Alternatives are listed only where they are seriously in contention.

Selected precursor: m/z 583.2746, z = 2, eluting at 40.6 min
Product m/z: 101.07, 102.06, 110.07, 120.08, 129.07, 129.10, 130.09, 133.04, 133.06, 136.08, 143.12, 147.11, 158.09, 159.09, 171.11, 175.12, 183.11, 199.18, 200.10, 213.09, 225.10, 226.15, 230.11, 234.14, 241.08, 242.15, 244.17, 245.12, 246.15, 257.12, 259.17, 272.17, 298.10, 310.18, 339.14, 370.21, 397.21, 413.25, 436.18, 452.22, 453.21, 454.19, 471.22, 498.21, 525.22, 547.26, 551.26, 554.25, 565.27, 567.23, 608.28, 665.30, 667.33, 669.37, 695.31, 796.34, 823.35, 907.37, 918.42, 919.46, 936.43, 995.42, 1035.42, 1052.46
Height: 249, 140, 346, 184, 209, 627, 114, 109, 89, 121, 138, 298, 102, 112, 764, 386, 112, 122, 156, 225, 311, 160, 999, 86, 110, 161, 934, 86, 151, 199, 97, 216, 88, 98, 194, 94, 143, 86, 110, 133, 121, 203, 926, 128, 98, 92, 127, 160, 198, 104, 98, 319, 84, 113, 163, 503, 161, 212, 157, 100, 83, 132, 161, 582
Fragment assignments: y2 230.11, y5 471.22, b2 171.11, y11 1052.46, y8 796.34, Imm-H 110.07, y7 665.30, Imm-Q 101.07, y2-NH3 213.09, y9-NH3 907.37, int. GA 129.07, y5-NH3 454.19, int. GAQ 257.12, b3 242.15, y11-NH3 1035.42, b10-H2O 918.42, int. AQ 200.10, a2 143.12, y5-H2O 453.21, y6 608.28, b4 370.21, y1 133.06, b10 936.43
Best hit: IGAQMGHPGSPN
Assignment confidence: confident, 99%
Modified residues: none
Molecular formula: C48H76N16O16S
Precursor error: +0.0 ppm
Explained intensity: 50%
Bond coverage: 9 of 11
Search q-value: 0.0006
Precursor neutral mass: 1164.535 Da

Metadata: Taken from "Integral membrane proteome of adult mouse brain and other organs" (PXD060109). Organism(s): Mus musculus. Sample conditions: genotype: wild type; material: spleen; extract: integral membrane fraction (carbonate-extracted); time: adult. The proteins were cleaved with trypsin.